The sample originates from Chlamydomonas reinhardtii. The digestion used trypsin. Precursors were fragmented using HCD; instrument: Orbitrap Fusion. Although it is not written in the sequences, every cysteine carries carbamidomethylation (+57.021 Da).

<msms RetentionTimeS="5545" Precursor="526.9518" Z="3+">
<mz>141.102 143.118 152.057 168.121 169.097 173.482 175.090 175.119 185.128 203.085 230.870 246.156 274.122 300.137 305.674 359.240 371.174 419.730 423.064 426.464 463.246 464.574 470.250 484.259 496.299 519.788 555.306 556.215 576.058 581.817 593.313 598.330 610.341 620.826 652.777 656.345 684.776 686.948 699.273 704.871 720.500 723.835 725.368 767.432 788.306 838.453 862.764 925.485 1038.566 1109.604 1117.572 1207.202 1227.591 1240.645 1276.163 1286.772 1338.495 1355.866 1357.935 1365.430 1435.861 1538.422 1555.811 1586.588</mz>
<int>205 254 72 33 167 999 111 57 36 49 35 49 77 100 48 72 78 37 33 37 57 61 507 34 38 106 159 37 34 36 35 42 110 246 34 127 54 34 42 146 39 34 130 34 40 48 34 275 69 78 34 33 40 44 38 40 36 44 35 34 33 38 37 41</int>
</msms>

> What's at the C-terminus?
Arginine (R)

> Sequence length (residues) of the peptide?
15 residues in total.

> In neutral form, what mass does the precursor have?
Applying (m/z − 1.00728) × 3 yields 1577.834 Da.

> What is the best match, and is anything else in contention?
GIPAMALSLDNHLAR
Confidence in the match: high
Other candidates: none in contention

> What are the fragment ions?
int. PA-CO: 141.10
a2: 143.12
int. PA: 169.10
int. AM-CO: 175.09
y1: 175.12
int. AL: 185.13
int. AM: 203.09
y2: 246.16
int. AMA: 274.12
int. PAM: 300.14
y5^2: 305.67
y3: 359.24
int. PAMA: 371.17
y7^2: 419.73
y8^2: 463.25
y13^3: 470.25
int. PAMAL: 484.26
y4: 496.30
y9^2: 519.79
y10^2: 555.31
y5-NH3: 593.31
y5: 610.34
y11^2: 620.83
y12^2: 656.35
y13^2: 704.87
y6: 725.37
y7: 838.45
y8: 925.49
y9: 1038.57
y10: 1109.60
y11: 1240.65